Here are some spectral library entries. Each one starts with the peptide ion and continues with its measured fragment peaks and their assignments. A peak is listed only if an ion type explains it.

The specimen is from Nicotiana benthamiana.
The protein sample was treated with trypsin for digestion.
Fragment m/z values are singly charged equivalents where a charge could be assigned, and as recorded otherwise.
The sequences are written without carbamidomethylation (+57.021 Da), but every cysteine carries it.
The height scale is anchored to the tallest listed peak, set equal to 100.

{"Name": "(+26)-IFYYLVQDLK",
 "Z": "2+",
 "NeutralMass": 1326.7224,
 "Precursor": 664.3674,
 "mz": [101.071,112.112,120.081,129.102,130.086,136.076,147.112,228.134,244.093,259.180,260.197,277.154,287.175,299.140,327.134,343.161,375.222,440.217,450.238,456.247,485.273,486.256,503.281,539.286,585.308,602.350,613.301,715.434,726.387,878.497,1041.560,1188.628],
 "intensity": [2,10,11,5,3,4,8,2,3,100,6,3,62,3,5,5,7,6,17,4,2,5,15,2,3,16,10,20,2,38,81,2],
 "label": ["imm Q","a1","imm F","y1-H2O","y1-NH3","imm Y","y1","VQ internal","QD internal","a2","y2","YL internal","b2","YY-CO internal","YY internal","VQD internal","y3","YYL internal","b3","LVQD internal","y4-H2O","y4-NH3","y4","YYLV internal","a4","y5","b4","y6","b5","y7","y8","y9"]}
Assignment confidence: 0.85

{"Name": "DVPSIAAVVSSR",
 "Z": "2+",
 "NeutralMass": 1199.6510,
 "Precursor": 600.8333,
 "mz": [175.119,187.108,215.103,280.165,298.176,349.183,369.213,440.250,448.252,547.320,618.356,689.393,802.475,889.509,986.562],
 "intensity": [14,26,5,15,12,5,6,5,13,17,31,56,34,22,100],
 "label": ["y1","a2","b2","PSI-H2O internal","PSI internal","y3","PSIA internal","PSIAA internal","y4","y5","y6","y7","y8","y9","y10"]}
Assignment confidence: 0.99